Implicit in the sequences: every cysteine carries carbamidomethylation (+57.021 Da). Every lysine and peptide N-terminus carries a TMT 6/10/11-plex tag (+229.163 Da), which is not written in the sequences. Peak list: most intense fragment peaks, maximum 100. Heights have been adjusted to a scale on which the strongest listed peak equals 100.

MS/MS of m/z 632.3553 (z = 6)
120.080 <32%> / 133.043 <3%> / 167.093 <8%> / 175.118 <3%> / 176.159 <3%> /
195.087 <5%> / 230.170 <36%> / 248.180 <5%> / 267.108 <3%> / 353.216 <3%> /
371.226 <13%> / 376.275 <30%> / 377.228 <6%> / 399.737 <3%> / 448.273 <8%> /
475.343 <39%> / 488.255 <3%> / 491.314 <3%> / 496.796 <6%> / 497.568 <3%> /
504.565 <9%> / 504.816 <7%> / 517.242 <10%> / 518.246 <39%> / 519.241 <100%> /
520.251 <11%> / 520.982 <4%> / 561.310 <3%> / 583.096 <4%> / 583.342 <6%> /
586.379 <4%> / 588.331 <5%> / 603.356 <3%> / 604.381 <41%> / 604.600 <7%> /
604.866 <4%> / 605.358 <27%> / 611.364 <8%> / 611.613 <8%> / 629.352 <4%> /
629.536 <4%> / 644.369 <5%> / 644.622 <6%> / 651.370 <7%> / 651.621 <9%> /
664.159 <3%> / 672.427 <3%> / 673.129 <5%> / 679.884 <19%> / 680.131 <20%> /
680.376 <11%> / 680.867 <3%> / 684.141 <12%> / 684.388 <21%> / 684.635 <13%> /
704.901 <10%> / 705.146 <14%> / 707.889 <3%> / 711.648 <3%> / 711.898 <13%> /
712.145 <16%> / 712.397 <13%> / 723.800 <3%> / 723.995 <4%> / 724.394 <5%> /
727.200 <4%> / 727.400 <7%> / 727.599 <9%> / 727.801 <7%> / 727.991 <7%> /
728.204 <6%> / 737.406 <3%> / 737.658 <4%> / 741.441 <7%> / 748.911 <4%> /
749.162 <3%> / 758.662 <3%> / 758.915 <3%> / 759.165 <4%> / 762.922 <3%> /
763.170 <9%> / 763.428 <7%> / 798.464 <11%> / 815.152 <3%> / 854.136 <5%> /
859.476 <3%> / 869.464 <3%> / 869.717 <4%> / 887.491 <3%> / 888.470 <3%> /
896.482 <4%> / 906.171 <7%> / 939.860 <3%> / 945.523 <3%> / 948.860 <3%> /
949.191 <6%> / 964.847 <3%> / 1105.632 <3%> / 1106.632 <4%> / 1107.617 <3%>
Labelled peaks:
376.275 y1
475.343 y2
604.381 y3
741.441 y4
371.226 y4++
798.464 y5
399.737 y5++
488.255 b2
496.796 b4++
520.982 b7+++
906.171 b15+++
948.860 b16+++
586.379 y3-H2O
629.352 parent-H2O^6
712.397 int(PKPC)
120.080 imm F
133.043 imm C(cam)
230.170 cleaved tag
949.191 b16+++ 13C
Interpretation: EEFKPNKPKPCGLCNQFGHEVK
P(correct): 99%
Chemical formula: C156[13C]20H279N38[15N]5O44S2
Theoretical neutral mass: 3788.0880 Da
Source protein: 5'-3' exoribonuclease 2 (XRN2, Q9H0D6)
Protein positions: 253-274
Precursor neutral mass: 3788.088 Da
Stretches of unproven order: E1-E2, F3-K4, P5-K7, P8-N15

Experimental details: Sample: Homo sapiens. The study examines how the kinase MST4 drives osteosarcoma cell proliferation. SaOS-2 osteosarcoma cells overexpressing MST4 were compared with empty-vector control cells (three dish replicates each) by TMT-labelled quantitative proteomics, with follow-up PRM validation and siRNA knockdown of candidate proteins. Sample details: strain: SaOS-2; material: osteosarcoma cells; tmt mix: MST4 overexpression and empty vector control, three replicates each. Protease used: trypsin. Acquisition details: instrument Orbitrap Fusion, fragmentation HCD.